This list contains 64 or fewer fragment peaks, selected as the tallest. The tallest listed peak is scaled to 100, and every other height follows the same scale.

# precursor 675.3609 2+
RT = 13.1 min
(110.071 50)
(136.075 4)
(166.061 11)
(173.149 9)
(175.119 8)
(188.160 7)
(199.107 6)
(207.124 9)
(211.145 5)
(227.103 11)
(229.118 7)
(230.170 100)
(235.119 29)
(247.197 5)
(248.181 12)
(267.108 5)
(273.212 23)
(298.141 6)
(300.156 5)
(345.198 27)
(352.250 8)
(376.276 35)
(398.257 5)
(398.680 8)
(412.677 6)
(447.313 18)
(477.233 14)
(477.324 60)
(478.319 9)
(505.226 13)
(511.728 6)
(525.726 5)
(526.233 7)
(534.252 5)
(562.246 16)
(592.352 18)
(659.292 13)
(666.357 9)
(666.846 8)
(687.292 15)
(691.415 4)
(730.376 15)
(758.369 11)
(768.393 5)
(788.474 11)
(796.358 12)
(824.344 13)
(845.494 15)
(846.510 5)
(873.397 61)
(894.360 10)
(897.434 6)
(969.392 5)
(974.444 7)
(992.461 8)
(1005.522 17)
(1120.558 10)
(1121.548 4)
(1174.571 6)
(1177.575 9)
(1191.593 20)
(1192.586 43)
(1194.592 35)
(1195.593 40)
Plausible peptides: {"[TMT6plex]-DC[Carbamidomethyl]GPVDTK[TMT6plex]": 0.99}
Molecular formula: C51[13C]8H98N12[15N]2O19S
Calculated monoisotopic mass: 1348.7062 Da
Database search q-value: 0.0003
Protein: Cathepsin F (CTSF, Q9UBX1)
Organism: Homo sapiens
Stretches of unproven order: none
Ion assignments: 376.28 = y1 +K[TMT6plex] | 477.32 = y2 +T | 592.35 = y3 +D | 691.42 = y4 +V | 788.47 = y5 +P | 845.49 = y6 +G | 1005.52 = y7 +C[Carbamidomethyl] | 345.20 = b1 +[TMT6plex]-D | 505.23 = b2 +C[Carbamidomethyl] | 562.25 = b3 +G | 659.29 = b4 +P | 758.37 = b5 +V | 873.40 = b6 +D | 974.44 = b7 +T | 477.23 = a2 | 534.25 = a3 | 730.38 = a5 | 666.36 = parent-H2O 2+ | 666.85 = parent-NH3 2+ | 230.17 = whole tag

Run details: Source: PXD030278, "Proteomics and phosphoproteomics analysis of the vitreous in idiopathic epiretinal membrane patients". The analysed material came from Homo sapiens. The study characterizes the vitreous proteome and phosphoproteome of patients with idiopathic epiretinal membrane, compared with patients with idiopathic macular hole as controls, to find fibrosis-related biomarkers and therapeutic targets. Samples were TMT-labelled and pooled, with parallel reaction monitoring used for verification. Recorded for this sample: material: vitreous humor. The enzyme used for digestion was trypsin. Recorded with HCD fragmentation (instrument: Orbitrap Exploris 480).